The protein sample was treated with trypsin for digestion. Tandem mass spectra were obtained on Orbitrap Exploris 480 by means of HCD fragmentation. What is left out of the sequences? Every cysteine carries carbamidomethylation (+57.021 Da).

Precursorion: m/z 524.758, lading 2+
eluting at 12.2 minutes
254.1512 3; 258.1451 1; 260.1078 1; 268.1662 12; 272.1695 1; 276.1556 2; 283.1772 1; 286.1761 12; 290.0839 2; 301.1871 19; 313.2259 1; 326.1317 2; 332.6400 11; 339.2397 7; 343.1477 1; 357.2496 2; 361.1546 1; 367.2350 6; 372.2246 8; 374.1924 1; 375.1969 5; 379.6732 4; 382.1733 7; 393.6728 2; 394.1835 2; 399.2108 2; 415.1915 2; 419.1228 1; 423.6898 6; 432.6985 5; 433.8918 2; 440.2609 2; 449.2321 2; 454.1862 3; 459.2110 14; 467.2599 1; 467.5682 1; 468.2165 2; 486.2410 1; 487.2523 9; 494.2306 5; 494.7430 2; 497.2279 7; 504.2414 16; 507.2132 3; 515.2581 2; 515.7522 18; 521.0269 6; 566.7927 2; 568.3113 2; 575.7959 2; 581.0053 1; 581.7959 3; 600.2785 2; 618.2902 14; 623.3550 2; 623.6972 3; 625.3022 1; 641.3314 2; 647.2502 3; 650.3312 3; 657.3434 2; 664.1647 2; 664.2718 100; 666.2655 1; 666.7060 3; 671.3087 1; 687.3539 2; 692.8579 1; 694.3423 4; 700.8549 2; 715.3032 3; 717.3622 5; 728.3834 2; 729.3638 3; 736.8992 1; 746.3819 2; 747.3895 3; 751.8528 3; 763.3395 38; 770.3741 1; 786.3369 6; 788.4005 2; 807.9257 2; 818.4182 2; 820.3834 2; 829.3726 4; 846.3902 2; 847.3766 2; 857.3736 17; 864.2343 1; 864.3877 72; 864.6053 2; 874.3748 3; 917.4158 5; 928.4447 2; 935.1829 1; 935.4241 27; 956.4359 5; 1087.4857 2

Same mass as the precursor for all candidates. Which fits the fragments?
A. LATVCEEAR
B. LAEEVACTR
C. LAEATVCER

Answer A: LATVCEEAR.

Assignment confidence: almost certain
Interpreted peaks:
375.1969  y3
504.2414  y4
664.2718  y5
332.6400  y5++
763.3395  y6
382.1733  y6++
864.3877  y7
432.6985  y7++
935.4241  y8
468.2165  y8++
286.1761  b3
647.2502  y5-NH3
423.6898  y7-H2O++
917.4158  y8-H2O
459.2110  y8-H2O++
268.1662  b3-H2O
367.2350  b4-H2O
515.7522  precursor-H2O++
260.1078  VC internal
361.1546  TVC internal
419.1228  CEE internal
Looks chimeric with: ADEQRDAAVMDAPGK, charge 3, m/z 525.25; its peaks: y3 301.1871, y4 372.2246, y5 487.2523, y6 618.2902, b6 715.3032, y7 717.3622, b7 786.3369, y8 788.4005, b8 857.3736, b10 1087.4857